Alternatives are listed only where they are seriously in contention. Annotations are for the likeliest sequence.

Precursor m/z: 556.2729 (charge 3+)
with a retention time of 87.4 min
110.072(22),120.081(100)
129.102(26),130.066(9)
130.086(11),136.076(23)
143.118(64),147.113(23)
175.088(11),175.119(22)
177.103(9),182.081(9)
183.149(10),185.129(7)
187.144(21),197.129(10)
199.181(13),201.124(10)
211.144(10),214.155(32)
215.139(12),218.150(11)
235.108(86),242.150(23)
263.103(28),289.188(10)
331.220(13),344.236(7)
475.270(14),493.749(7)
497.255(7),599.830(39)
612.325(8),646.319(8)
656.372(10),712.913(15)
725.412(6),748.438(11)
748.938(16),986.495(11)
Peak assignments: 120.081: imm. F | 235.108: a2 | 263.103: b2 | 129.102: y1-H2O | 147.113: y1 | 110.072: imm. H | 187.144: internal IT-CO | 475.270: y4 | 215.139: internal IT | 130.086: y1-NH3 | 986.495: y8 | 218.150: y2 | 197.129: internal IT-H2O | 201.124: y2-NH3 | 289.188: y3 | 646.319: y11^2 | 612.325: y5 | 493.749: y8^2 | 725.412: y6
Proposed sequence: DFITGFTC[+57.0215]LHWAAK
Chance of being right: 99%
Other contenders: nothing close
Modifications: carbamidomethylation on C8
Molecular formula: C78H111N19O20S
Precursor error: -0.3 ppm
Protein's organism: Homo sapiens
Neutral mass: 1665.797 Da

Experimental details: Sample organism: Homo sapiens. Recorded for this sample: material: liver tissue; method: LC-MS/MS, Q Exactive HF. For digestion, trypsin was used. The fragments were produced by HCD.